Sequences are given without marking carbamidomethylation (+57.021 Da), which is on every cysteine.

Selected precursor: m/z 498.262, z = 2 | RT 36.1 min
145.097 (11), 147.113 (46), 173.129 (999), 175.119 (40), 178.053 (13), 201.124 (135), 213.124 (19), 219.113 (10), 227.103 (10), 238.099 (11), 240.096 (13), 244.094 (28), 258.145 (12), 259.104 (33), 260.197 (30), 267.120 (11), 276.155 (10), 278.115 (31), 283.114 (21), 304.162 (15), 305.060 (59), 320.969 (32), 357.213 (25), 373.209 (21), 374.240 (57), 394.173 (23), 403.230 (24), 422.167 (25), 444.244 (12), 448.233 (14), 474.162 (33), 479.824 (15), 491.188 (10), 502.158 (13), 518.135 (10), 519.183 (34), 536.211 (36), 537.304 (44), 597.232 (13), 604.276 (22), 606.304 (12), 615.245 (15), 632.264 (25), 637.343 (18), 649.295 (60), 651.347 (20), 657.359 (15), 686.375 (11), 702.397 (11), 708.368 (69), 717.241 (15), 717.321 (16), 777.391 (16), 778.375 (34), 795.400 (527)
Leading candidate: SISGNYNLK
Chance of being right: 99%
Could also be: nothing close
Modified residues: none
Chemical formula: C43H70N12O15
Explained intensity: 74%
Bond coverage: 7 of 8
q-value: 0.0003
Protein: Alpha-1-antitrypsin 1-4 (Serpina1d, Q00897)
Protein's organism: Mus musculus
Measured neutral mass: 994.509 Da
Residues whose order the peaks leave open: S1-I2
Matched peaks:
147.113: y1 +K
260.197: y2 +L
374.240: y3 +N
537.304: y4 +Y
651.347: y5 +N
708.368: y6 +G
795.400: y7 +S
201.124: b2 +SI
357.213: y3-NH3
777.391: y7-H2O
778.375: y7-NH3
604.276: b6-H2O
173.129: a2
258.145: internal-ISG
259.104: internal-SGN
278.115: internal-NY
422.167: internal-SGNY

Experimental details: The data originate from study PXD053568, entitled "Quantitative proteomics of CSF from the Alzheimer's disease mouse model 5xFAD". The material is from Mus musculus. Conditions of this sample: material: cerebrospinal fluid. enzyme=trypsin. Mass spectrometer: Q Exactive HF. Fragmentation method: HCD.